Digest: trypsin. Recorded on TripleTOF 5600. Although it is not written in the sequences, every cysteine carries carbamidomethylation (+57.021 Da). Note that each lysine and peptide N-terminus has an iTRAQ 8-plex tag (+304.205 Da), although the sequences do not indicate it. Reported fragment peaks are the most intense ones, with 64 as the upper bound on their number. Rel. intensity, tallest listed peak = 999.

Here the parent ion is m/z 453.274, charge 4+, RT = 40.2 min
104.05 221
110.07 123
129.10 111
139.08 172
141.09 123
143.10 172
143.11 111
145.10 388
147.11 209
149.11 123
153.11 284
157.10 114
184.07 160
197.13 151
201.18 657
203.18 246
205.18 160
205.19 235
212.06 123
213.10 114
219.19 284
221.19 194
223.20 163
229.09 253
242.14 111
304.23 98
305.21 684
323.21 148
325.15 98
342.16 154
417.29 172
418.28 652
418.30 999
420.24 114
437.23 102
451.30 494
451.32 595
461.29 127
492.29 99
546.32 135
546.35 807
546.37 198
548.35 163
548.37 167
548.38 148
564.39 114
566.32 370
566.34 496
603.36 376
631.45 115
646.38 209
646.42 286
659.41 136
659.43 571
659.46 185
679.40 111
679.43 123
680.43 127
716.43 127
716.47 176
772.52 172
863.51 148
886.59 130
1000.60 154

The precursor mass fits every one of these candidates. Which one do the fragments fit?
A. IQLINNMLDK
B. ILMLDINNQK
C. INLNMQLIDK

Answer: A (IQLINNMLDK). For the b and y ions, the match counts are 8 for A, 2 for B and 4 for C.

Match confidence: 0.99
Annotation: 104.05 M immonium, 418.30 b1, 451.32 y1, 546.35 b2, 566.34 y2, 631.45 a3, 659.43 b3, 679.43 y3, 772.52 b4, 1000.60 b6